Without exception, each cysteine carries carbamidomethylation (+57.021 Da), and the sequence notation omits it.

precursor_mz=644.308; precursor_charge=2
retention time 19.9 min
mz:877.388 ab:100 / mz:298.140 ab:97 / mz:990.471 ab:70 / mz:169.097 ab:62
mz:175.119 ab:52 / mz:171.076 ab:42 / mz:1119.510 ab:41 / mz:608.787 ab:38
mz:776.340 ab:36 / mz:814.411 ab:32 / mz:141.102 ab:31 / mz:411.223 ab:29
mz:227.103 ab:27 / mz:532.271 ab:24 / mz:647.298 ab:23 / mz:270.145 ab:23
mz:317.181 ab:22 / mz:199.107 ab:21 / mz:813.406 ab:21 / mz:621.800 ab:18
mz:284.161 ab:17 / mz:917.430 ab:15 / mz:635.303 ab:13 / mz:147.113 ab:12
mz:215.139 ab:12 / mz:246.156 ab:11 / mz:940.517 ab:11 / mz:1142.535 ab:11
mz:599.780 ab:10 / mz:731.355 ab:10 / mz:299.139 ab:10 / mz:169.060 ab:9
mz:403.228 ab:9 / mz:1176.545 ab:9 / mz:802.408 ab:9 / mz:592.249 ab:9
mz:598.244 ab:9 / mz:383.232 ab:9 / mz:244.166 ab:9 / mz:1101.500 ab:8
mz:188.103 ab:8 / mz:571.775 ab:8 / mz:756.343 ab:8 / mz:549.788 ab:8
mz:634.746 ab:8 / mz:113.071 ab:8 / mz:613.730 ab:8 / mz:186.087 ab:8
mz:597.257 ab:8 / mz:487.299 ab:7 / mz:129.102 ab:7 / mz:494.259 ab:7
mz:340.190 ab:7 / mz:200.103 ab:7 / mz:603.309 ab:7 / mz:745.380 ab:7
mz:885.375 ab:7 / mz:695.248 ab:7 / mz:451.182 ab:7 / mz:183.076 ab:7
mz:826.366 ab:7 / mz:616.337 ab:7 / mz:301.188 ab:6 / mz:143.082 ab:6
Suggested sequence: ELQDAQELDAR
Confidence: 90%
Molecular formula: C52H86N16O22; Theoretical neutral mass: 1286.6103 Da; Protein: Tyrosine-protein phosphatase non-receptor type 23 (PTPN23, E1BIU7); Organism: Bos taurus; Order not fixed by the main ion series: E1-Q3, A5-Q6, E7-D9
Matched peaks: y1 at 175.119 | y8 at 917.430 | p-H2O++ at 635.303 | a2 at 215.139 | y2 at 246.156 | y7 at 802.408 | y5 at 603.309

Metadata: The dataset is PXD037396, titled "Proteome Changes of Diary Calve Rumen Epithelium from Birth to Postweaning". Sample species: Bos taurus. The digesting enzyme was trypsin. Acquisition: HCD on Q Exactive HF.